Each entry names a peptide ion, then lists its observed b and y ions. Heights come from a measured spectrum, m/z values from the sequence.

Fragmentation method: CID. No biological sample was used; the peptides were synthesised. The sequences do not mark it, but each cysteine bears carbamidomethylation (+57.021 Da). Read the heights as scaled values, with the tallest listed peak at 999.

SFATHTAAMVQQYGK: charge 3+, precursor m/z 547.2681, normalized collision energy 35
184.102 / 1 (y3(2+))
204.134 / 43 (y2)
235.108 / 72 (b2)
248.132 / 4 (y4(2+))
306.145 / 12 (b3)
312.161 / 38 (y5(2+))
323.153 / 3 (b6(2+))
358.672 / 21 (b7(2+))
361.695 / 158 (y6(2+))
367.198 / 80 (y3)
394.190 / 59 (b8(2+))
407.193 / 3 (b4)
427.215 / 118 (y7(2+))
459.711 / 144 (b9(2+))
462.734 / 74 (y8(2+))
495.256 / 253 (y4)
498.253 / 13 (y9(2+))
509.245 / 403 (b10(2+))
573.274 / 76 (b11(2+))
617.306 / 8 (y11(2+))
623.315 / 484 (y5)
637.303 / 120 (b12(2+))
645.299 / 7 (b6)
667.830 / 67 (y12(2+))
703.348 / 999 (y13(2+))
716.336 / 46 (b7)
718.835 / 200 (b13(2+))
722.383 / 244 (y6)
747.346 / 93 (b14(2+))
776.882 / 14 (y14(2+))
787.373 / 112 (b8)
853.424 / 66 (y7)
918.414 / 180 (b9)
924.461 / 30 (y8)
995.498 / 4 (y9)
1017.482 / 28 (b10)
1096.546 / 1 (y10)
1145.541 / 3 (b11)

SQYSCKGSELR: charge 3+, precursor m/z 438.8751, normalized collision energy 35
144.605 / 1 (y2(2+))
175.119 / 2 (y1)
209.126 / 1 (y3(2+))
216.098 / 123 (b2)
252.642 / 1 (y4(2+))
281.153 / 3 (y5(2+))
288.203 / 28 (y2)
345.201 / 7 (y6(2+))
377.663 / 5 (b6(2+))
379.161 / 17 (b3)
406.174 / 5 (b7(2+))
417.246 / 39 (y3)
425.216 / 19 (y7(2+))
449.690 / 3 (b8(2+))
466.193 / 3 (b4)
468.732 / 92 (y8(2+))
504.278 / 8 (y4)
514.211 / 8 (b9(2+))
550.264 / 999 (y9(2+))
561.299 / 16 (y5)
570.753 / 1 (b10(2+))
614.293 / 6 (y10(2+))
626.224 / 3 (b5)
689.394 / 2 (y6)
754.319 / 2 (b6)
811.340 / 1 (b7)
849.425 / 1 (y7)
898.372 / 1 (b8)
936.457 / 1 (y8)
1027.415 / 1 (b9)

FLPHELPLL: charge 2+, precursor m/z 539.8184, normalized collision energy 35
245.186 / 38 (y2)
261.160 / 102 (b2)
342.239 / 492 (y3)
358.213 / 4 (b3)
361.216 / 14 (y6(2+))
369.203 / 4 (b6(2+))
409.742 / 32 (y7(2+))
417.729 / 390 (b7(2+))
455.323 / 44 (y4)
466.284 / 4 (y8(2+))
474.271 / 999 (b8(2+))
495.271 / 23 (b4)
584.365 / 11 (y5)
624.314 / 49 (b5)
721.424 / 20 (y6)
737.398 / 731 (b6)
818.477 / 397 (y7)
834.451 / 90 (b7)
931.561 / 2 (y8)
947.535 / 348 (b8)

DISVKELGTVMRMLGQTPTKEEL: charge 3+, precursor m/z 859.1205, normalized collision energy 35
261.145 / 2 (y2)
272.160 / 2 (b5(2+))
310.169 / 8 (y5(2+))
316.150 / 35 (b3)
390.187 / 11 (y3)
393.224 / 3 (b7(2+))
409.219 / 4 (y7(2+))
415.219 / 22 (b4)
421.735 / 4 (b8(2+))
472.258 / 7 (b9(2+))
473.248 / 3 (y8(2+))
501.759 / 9 (y9(2+))
518.282 / 61 (y4)
543.314 / 16 (b5)
558.301 / 18 (y10(2+))
587.313 / 8 (b11(2+))
619.330 / 19 (y5)
665.363 / 48 (b12(2+))
672.356 / 120 (b6)
701.872 / 37 (y12(2+))
716.383 / 306 (y6)
730.884 / 58 (b13(2+))
767.392 / 496 (y13(2+))
785.440 / 143 (b7)
787.426 / 104 (b14(2+))
815.936 / 999 (b15(2+))
817.430 / 188 (y7)
842.462 / 39 (b8)
867.450 / 49 (y15(2+))
879.966 / 130 (b16(2+))
895.961 / 449 (y16(2+))
930.490 / 281 (b17(2+))
943.509 / 64 (b9)
945.489 / 30 (y8)
952.503 / 440 (y17(2+))
979.016 / 32 (b18(2+))
1002.510 / 142 (y9)
1017.024 / 846 (y18(2+))
1029.540 / 166 (b19(2+))
1042.578 / 24 (b10)
1081.071 / 854 (y19(2+))
1093.587 / 180 (b20(2+))
1115.594 / 41 (y10)
1130.606 / 183 (y20(2+))
1158.109 / 41 (b21(2+))
1174.122 / 502 (y21(2+))
1222.630 / 50 (b22(2+))
1230.664 / 7 (y22(2+))
1246.635 / 23 (y11)
1329.719 / 13 (b12)
1402.736 / 27 (y12)
1460.760 / 7 (b13)
1533.776 / 8 (y13)
1573.844 / 17 (b14)
1630.865 / 6 (b15)
1632.845 / 13 (y14)
1733.892 / 1 (y15)
1758.924 / 6 (b16)
1790.914 / 1 (y16)
1859.972 / 8 (b17)
1903.998 / 1 (y17)

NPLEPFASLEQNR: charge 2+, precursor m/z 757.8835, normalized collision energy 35
212.103 / 2 (b2)
289.162 / 7 (y2)
325.187 / 81 (b3)
409.212 / 5 (y7(2+))
417.220 / 23 (y3)
454.230 / 317 (b4)
531.272 / 73 (y9(2+))
546.263 / 47 (y4)
551.282 / 8 (b5)
595.794 / 4 (y10(2+))
652.336 / 28 (y11(2+))
659.347 / 29 (y5)
698.351 / 17 (b6)
700.862 / 87 (y12(2+))
746.379 / 68 (y6)
769.388 / 14 (b7)
817.416 / 43 (y7)
856.420 / 11 (b8)
964.485 / 19 (y8)
969.504 / 22 (b9)
1061.537 / 999 (y9)
1098.547 / 17 (b10)
1190.580 / 135 (y10)
1226.605 / 8 (b11)
1303.664 / 17 (y11)
1340.648 / 4 (b12)
1400.717 / 1 (y12)

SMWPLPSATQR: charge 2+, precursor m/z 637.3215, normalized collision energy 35
219.080 / 34 (b2)
281.651 / 1 (y5(2+))
303.178 / 10 (y2)
330.177 / 15 (y6(2+))
386.719 / 17 (y7(2+))
404.225 / 15 (y3)
405.159 / 301 (b3)
435.246 / 78 (y8(2+))
475.262 / 13 (y4)
502.212 / 35 (b4)
528.285 / 749 (y9(2+))
562.294 / 15 (y5)
615.296 / 188 (b5)
659.347 / 257 (y6)
712.349 / 12 (b6)
772.431 / 27 (y7)
799.381 / 2 (b7)
869.484 / 999 (y8)
870.418 / 234 (b8)
971.466 / 6 (b9)
1055.563 / 32 (y9)
1099.524 / 12 (b10)

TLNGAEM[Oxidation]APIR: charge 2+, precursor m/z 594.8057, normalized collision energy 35
175.119 / 13 (y1)
215.139 / 62 (b2)
288.203 / 4 (y2)
329.182 / 21 (b3)
366.689 / 9 (y6(2+))
385.256 / 148 (y3)
386.203 / 39 (b4)
402.208 / 5 (y7(2+))
430.718 / 20 (y8(2+))
456.293 / 94 (y4)
457.241 / 44 (b5)
487.740 / 999 (y9(2+))
544.282 / 30 (y10(2+))
586.283 / 613 (b6)
603.328 / 103 (y5)
732.371 / 284 (y6)
733.319 / 89 (b7)
803.408 / 75 (y7)
804.356 / 85 (b8)
860.429 / 234 (y8)
901.408 / 3 (b9)
974.472 / 316 (y9)
1014.492 / 32 (b10)
1087.556 / 1 (y10)

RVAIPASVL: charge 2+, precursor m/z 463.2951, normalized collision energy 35
132.102 / 3 (y1)
231.170 / 28 (y2)
256.177 / 2 (b2)
269.179 / 2 (b5(2+))
304.698 / 2 (b6(2+))
318.202 / 9 (y3)
327.214 / 5 (b3)
348.214 / 21 (b7(2+))
389.239 / 999 (y4)
397.748 / 431 (b8(2+))
440.298 / 158 (b4)
486.292 / 147 (y5)
537.351 / 1 (b5)
599.376 / 4 (y6)
608.388 / 27 (b6)
670.413 / 1 (y7)
695.420 / 114 (b7)
794.488 / 92 (b8)

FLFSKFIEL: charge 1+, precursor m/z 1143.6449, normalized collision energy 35
374.229 / 8 (y3)
408.228 / 48 (b3)
495.260 / 55 (b4)
521.297 / 23 (y4)
623.355 / 232 (b5)
649.392 / 80 (y5)
736.424 / 129 (y6)
770.424 / 465 (b6)
883.492 / 999 (y7)
883.508 / 999 (b7)
996.576 / 3 (y8)
1012.550 / 853 (b8)